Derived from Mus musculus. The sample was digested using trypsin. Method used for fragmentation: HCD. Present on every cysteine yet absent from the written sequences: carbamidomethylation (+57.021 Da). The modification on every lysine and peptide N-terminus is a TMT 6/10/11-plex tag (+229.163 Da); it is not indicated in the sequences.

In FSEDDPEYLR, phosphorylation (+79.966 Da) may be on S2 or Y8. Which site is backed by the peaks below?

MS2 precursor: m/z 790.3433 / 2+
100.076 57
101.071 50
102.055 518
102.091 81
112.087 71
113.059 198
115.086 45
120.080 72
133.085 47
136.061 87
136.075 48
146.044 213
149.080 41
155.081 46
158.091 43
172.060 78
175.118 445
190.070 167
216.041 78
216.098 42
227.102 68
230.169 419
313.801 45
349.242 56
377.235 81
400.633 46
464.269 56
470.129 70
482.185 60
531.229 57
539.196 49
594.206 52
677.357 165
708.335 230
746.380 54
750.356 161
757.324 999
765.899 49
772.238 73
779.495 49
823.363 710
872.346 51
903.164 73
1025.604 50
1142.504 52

The ion evidence from b4 at 708.335, y5 at 757.324 and b5 at 823.363 matches a modified Y8 and not a modification on S2. The peptide is FSEDDPEY[Phospho]LR; the site is Y8.

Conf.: confident
Assigned peaks: 175.118 -> y1, 531.229 -> y3, 757.324 -> y5, 872.346 -> y6, 377.235 -> b1, 464.269 -> b2, 708.335 -> b4, 823.363 -> b5, 158.091 -> y1-NH3, 349.242 -> a1, 227.102 -> int PE, 470.129 -> int PEY[Phospho], 102.055 -> E immonium, 112.087 -> R-NH3 immonium, 120.080 -> F immonium, 136.075 -> Y immonium, 216.041 -> Y(ph) immonium, 230.169 -> intact tag